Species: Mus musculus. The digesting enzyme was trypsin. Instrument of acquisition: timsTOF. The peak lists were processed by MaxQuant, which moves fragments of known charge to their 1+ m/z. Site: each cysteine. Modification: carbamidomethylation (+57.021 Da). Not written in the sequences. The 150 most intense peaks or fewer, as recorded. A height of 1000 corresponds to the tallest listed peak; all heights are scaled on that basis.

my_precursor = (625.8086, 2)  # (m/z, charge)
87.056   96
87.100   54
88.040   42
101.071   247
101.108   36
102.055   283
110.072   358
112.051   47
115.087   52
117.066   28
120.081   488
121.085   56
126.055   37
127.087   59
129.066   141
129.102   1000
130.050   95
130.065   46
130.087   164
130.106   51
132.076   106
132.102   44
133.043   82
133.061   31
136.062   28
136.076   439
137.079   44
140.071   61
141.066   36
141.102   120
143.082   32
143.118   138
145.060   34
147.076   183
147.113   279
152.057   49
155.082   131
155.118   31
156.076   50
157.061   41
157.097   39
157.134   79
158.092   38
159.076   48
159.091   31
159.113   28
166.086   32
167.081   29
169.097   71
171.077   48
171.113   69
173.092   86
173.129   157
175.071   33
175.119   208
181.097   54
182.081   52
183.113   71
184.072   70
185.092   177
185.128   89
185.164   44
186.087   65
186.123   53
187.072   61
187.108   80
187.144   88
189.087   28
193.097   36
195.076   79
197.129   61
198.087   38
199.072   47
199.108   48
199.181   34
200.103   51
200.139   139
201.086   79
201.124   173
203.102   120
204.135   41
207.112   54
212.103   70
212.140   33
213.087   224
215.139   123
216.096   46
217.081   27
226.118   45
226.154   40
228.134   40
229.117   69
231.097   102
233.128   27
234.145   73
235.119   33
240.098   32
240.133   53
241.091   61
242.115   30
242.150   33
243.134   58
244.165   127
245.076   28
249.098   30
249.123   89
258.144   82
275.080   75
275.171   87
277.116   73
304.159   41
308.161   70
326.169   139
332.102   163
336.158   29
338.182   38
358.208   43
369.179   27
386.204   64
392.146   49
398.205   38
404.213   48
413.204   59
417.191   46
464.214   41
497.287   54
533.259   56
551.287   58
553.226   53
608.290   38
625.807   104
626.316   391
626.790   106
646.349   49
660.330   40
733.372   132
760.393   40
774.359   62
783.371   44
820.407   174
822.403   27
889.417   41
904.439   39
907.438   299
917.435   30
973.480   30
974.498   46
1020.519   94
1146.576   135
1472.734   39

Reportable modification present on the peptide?
No modification to report.

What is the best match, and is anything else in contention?
ETLSSSLEEQK
Match confidence: secure, 99%

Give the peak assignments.
| m/z | ion |
|---|---|
| 101.071 | imm(Q) |
| 101.108 | imm(K) |
| 102.055 | a1 |
| 129.102 | y1-H2O |
| 130.087 | y1-NH3 |
| 147.113 | y1 |
| 203.102 | a2 |
| 213.087 | b2-H2O |
| 231.097 | b2 |
| 258.144 | y2-NH3 |
| 275.171 | y2 |
| 326.169 | b3-H2O |
| 386.204 | y3-H2O |
| 404.213 | y3 |
| 413.204 | b4-H2O |
| 533.259 | y4 |
| 625.807 | precursor^2 |
| 733.372 | y6 |
| 820.407 | y7 |
| 889.417 | y8-H2O |
| 907.438 | y8 |
| 1020.519 | y9 |

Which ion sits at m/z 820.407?
The ion y7 gives the peak at m/z 820.407; it corresponds to the last 7 residues (SSLEEQK), charge 1+.